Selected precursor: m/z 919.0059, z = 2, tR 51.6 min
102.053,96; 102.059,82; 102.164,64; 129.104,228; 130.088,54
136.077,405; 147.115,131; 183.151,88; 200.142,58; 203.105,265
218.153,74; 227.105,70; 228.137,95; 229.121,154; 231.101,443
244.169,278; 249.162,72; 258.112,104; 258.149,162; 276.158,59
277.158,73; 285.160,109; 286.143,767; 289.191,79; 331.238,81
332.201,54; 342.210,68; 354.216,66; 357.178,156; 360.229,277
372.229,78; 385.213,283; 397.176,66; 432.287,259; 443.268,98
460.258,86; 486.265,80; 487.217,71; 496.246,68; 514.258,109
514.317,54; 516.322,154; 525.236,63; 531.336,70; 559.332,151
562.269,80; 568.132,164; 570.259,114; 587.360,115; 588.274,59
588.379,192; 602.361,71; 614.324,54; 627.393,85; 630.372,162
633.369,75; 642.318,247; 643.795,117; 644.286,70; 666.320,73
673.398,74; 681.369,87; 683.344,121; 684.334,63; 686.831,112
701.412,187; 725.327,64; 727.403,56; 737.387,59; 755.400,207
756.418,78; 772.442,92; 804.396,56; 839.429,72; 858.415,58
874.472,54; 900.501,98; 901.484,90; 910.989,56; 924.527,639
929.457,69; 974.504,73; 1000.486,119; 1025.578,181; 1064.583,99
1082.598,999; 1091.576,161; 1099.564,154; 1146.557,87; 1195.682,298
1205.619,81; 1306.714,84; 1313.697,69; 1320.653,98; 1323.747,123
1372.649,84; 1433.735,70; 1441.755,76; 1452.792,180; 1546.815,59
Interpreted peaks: y1-H2O 129.104; y1-NH3 130.088; y1 147.115; y2 244.169; a3 258.149; b3 286.143; y3-H2O 354.216; y3 372.229; b4 385.213; y4 443.268; a5 486.265; b5-H2O 496.246; b5 514.258; a6 614.324; y6 627.393; b6 642.318; a7 727.403; b7-H2O 737.387; b7 755.400; y9 924.527; y10 1025.578; y11-H2O 1064.583; y11 1082.598; y12 1195.682; y13-NH3 1306.714; y13 1323.747; y14 1452.792
ID: DGLVEQIGTPAELAAQPK - very high, 99%
Molecular formula: C80H133N21O28
Calculated monoisotopic mass: 1835.9629 Da
Observed mass: 1835.997 Da
Residues whose order the peaks leave open: D1-L3, P10-E12, L13-A14
Further peaks fit a co-eluting peptide: NLGIQTIVAATESGHTAR, 2+, precursor 920.00. Ions: b2 228.137; b3 285.160; y8 858.415; y9 929.457; y10 1000.486; y11 1099.564; y13 1313.697; y14 1441.755

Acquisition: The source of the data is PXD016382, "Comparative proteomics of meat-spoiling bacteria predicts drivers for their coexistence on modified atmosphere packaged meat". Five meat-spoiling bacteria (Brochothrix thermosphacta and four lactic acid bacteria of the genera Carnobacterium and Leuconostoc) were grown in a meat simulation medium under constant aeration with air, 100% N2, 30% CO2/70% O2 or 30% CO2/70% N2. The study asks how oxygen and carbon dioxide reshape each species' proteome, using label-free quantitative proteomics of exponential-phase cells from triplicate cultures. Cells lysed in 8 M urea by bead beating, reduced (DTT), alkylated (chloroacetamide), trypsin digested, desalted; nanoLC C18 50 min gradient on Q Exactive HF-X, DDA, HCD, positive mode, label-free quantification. Sample details: material: bacterial cells; medium: meat simulation medium; time: exponential growth phase. The digesting enzyme was trypsin. The mass spectrometer used was Q Exactive HF-X, with HCD as the fragmentation method.